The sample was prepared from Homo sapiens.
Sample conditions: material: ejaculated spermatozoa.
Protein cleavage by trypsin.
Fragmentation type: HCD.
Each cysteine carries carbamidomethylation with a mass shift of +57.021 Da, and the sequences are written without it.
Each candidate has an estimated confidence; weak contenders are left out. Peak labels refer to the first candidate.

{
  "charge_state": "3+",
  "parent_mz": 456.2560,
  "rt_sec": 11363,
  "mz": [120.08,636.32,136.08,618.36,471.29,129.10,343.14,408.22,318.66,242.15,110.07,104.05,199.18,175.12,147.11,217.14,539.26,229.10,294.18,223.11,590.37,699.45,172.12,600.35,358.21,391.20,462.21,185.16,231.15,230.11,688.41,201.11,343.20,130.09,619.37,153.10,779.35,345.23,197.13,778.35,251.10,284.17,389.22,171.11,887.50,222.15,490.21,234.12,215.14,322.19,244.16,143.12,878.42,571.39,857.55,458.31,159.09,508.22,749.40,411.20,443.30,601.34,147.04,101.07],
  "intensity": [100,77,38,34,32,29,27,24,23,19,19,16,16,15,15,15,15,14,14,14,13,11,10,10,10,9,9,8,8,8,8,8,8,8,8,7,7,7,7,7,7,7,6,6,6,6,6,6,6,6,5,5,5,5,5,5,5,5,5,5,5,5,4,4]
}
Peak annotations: 147.11 y1 +K, 294.18 y2 +F, 408.22 y3 +N, 539.26 y4 +M, 636.32 y5 +P, 318.66 y5++, 749.40 y6 +L, 358.21 b3 +KTQ, 471.29 b4 +I, 618.36 b5 +F, 129.10 y1-H2O, 130.09 y1-NH3, 391.20 y3-NH3, 600.35 b5-H2O, 601.34 b5-NH3, 443.30 a4, 590.37 a5, 201.11 int PM-CO, 229.10 int PM, 230.11 int TQ, 242.15 int QI, 343.14 int PMN, 343.20 int TQI, 389.22 int QIF, 490.21 int PMNF, 101.07 Q immonium, 104.05 M immonium, 120.08 F immonium
Possible peptides: {"KTQIFLPMNFK": "99%"}
Chemical formula: C65H103N15O15S | Precursor mass error: -1.2 ppm | Matched intensity: 63% | Cleavages seen: 8 of 10 | Protein match: Ecto-ADP-ribosyltransferase 3 (ART3, Q13508) | Position in protein: 81-91 | Organism: Homo sapiens | Neutral mass: 1365.746 Da | Order taken from the database: K1-Q3